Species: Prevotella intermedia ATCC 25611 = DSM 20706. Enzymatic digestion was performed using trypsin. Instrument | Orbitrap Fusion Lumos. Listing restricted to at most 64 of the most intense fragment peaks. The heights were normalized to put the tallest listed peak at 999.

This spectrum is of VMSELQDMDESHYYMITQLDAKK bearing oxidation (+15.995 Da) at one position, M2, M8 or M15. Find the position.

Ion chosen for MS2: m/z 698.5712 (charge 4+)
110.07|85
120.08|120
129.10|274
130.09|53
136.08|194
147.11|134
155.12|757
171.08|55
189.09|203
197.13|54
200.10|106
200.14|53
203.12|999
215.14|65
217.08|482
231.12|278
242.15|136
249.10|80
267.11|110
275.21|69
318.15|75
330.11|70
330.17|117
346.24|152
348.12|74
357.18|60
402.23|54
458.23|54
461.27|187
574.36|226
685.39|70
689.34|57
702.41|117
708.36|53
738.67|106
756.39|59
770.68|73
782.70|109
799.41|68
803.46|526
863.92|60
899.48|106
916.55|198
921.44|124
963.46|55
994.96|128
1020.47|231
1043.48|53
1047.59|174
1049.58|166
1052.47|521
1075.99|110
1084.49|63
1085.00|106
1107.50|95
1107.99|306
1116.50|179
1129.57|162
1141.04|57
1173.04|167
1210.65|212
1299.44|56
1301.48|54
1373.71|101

A modification at M8 accounts for b2 at 231.12, y17++ at 1052.47 and y18++ at 1116.50, whereas one at M2 does not. Agreement with y15++ at 921.44, y9 at 1047.59 and y10 at 1210.65 is found for M8 but not for M15. Position of the modification: M8. Written out: VMSELQDM(+15.99)DESHYYMITQLDAKK.

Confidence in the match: very high, 99%
Labelled peaks:
110.07,immonium H
129.10,y1-H2O
130.09,y1-NH3
136.08,immonium Y
147.11,y1
189.09,internal SE-CO
197.13,internal IT-H2O
200.14,internal AK
203.12,a2
215.14,internal IT
217.08,internal SE
231.12,b2
242.15,internal LQ
275.21,y2
318.15,b3
330.11,internal MSE-H2O
330.17,internal SEL
346.24,y3
348.12,internal MSE
357.18,internal LQD
402.23,y7++
458.23,internal SELQ
461.27,y4
574.36,y5
685.39,y6-NH3
702.41,y6
799.41,y13++
803.46,y7
863.92,y14++
916.55,y8
921.44,y15++
994.96,y16++
1020.47,y17-CH4SO++
1043.48,y17-H2O++
1047.59,y9
1052.47,y17++
1084.49,y18-CH4SO++
1085.00,y18-CH4SO++ isotope
1107.50,y18-H2O++
1107.99,y18-NH3++
1116.50,y18++
1141.04,y19-CH4SO++
1173.04,y19++
1210.65,y10
1373.71,y11